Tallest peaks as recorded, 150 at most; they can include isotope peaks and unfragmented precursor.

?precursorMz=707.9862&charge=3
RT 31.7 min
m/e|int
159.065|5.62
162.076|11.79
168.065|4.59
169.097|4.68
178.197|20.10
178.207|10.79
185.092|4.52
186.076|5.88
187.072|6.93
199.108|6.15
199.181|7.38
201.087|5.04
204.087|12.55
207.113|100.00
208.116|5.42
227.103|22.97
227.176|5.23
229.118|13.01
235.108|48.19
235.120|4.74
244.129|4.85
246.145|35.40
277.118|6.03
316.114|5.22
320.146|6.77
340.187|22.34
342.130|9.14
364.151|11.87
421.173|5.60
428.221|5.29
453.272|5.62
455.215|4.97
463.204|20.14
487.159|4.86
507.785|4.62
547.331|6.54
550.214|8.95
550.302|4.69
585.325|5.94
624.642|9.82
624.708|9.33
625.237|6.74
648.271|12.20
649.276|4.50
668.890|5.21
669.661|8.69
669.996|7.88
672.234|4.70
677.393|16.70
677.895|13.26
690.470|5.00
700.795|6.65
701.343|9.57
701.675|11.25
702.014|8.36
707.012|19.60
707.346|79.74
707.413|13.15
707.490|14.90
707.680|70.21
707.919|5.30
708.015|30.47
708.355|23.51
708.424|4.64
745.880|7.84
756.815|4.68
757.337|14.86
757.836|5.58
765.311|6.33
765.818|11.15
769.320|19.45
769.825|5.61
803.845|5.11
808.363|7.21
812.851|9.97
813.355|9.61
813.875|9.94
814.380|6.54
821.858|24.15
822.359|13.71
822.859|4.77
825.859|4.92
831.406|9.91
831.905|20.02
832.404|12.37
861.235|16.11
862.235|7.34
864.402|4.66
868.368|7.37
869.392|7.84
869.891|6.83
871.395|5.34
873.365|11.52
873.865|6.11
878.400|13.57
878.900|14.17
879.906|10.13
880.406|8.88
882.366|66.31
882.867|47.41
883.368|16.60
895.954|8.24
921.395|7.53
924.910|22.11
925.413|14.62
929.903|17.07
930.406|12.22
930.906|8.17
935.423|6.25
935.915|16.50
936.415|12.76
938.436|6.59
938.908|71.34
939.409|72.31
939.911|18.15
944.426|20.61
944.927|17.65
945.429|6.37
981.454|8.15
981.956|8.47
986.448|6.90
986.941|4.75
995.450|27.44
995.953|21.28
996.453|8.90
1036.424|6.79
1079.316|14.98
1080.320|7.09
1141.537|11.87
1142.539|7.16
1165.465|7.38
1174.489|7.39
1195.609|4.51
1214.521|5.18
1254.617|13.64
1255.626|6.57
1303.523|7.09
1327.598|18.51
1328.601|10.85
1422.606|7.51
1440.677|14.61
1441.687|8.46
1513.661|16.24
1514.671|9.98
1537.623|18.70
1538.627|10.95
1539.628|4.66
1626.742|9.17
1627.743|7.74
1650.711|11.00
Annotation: 246.15 y_2, 585.33 y_5, 944.43 y_17++, 235.11 b_2, 364.15 b_3, 421.17 b_4, 550.21 b_5, 921.40 b_9, 1036.42 b_10, 1165.47 b_11, 1422.61 b_13, 1537.62 b_14, 769.32 b_14++, 882.37 b_16++, 938.91 b_17++, 995.45 b_18++, 229.12 y_2-NH3, 871.40 y_16-NH3++, 935.42 y_17-H2O++, 935.92 y_17-NH3++, 873.37 b_16-H2O++, 929.90 b_17-H2O++, 986.45 b_18-H2O++, 207.11 a_2, 187.07 int(EG), 199.11 int(PE-CO), 199.18 int(LL-CO), 227.10 int(PE), 227.18 int(LL), 244.13 int(KD), 277.12 int(FE), 316.11 int(EGE), 340.19 int(PEL), 342.13 int(EDP), 453.27 int(PELL), 455.22 int(DPEL), 208.12 a_2 isotope, 769.83 b_14++ isotope, 873.87 b_16-H2O++ isotope, 882.87 b_16++ isotope, 883.37 b_16++ 2nd isotope, 930.41 b_17-H2O++ isotope, 930.91 b_17-H2O++ 2nd isotope, 936.42 y_17-NH3++ isotope, 939.41 b_17++ isotope, 939.91 b_17++ 2nd isotope, 944.93 y_17++ isotope, 945.43 y_17++ 2nd isotope, 995.95 b_18++ isotope, 996.45 b_18++ 2nd isotope, 1538.63 b_14 isotope, 1539.63 b_14 2nd isotope
Proposed peptides:
1. SFEGEGEGKDEKEDPELLN | 99%
Mods: none
Formula: C89H136N22O38
Precursor error: -0.9 ppm
Share of listed intensity explained: 46%
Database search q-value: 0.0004
Taxon: Physcomitrium patens
Observed mass: 2120.937 Da

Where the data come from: The origin of the sample is Physcomitrium patens. The sample: material: gametophore; extract: endogenous peptides. The experiment did not involve protease digestion of the sample. Acquired on Q Exactive HF with HCD.